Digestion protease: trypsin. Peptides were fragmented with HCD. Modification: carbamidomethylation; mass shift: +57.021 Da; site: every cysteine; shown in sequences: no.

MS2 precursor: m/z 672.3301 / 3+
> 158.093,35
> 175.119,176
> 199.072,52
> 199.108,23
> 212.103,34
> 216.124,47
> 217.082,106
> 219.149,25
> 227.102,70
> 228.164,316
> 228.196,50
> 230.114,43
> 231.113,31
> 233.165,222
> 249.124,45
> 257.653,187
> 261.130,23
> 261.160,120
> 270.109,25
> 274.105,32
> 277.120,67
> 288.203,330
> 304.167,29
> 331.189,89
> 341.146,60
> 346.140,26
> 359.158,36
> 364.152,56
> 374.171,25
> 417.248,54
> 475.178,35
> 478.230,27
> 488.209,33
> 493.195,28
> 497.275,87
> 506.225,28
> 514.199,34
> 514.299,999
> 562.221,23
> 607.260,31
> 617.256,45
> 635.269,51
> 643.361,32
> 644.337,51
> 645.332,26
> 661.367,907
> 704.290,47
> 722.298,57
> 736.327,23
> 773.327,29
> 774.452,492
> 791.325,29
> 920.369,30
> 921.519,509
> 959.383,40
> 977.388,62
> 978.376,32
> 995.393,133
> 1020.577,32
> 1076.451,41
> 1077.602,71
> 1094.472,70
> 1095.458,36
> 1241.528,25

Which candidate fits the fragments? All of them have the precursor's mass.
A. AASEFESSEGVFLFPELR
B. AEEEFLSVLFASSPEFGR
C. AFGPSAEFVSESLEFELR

Candidate A. Matched b and y ion counts: 19 for A, 1 for B and 3 for C.

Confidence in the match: 99%
Labelled peaks:
m/z 158.093: y_1-NH3
m/z 175.119: y_1
m/z 199.072: int(SE-H2O)
m/z 199.108: int(PE-CO)
m/z 212.103: b_3-H2O
m/z 217.082: int(SE)
m/z 227.102: int(PE)
m/z 230.114: b_3
m/z 233.165: int(FL-CO)
m/z 249.124: int(EF-CO)
m/z 257.653: y_4(2+)
m/z 261.160: int(FL)
m/z 274.105: int(SEG)
m/z 277.120: int(EF)
m/z 288.203: y_2
m/z 304.167: int(GVF)
m/z 331.189: y_5(2+)
m/z 341.146: b_4-H2O
m/z 346.140: int(SEF-H2O)
m/z 359.158: b_4
m/z 364.152: int(SEF)
m/z 374.171: int(FPE)
m/z 417.248: y_3
m/z 478.230: a_5
m/z 488.209: b_5-H2O
m/z 493.195: int(SEFE)
m/z 497.275: y_4-NH3
m/z 506.225: b_5
m/z 514.299: y_4
m/z 617.256: b_6-H2O
m/z 635.269: b_6
m/z 643.361: y_5-H2O
m/z 644.337: y_5-NH3
m/z 661.367: y_5
m/z 704.290: b_7-H2O
m/z 722.298: b_7
m/z 774.452: y_6
m/z 791.325: b_8-H2O
m/z 920.369: b_9-H2O
m/z 921.519: y_7
m/z 977.388: b_10-H2O
m/z 995.393: b_10
m/z 1020.577: y_8
m/z 1076.451: b_11-H2O
m/z 1077.602: y_9
m/z 1094.472: b_11
m/z 1241.528: b_12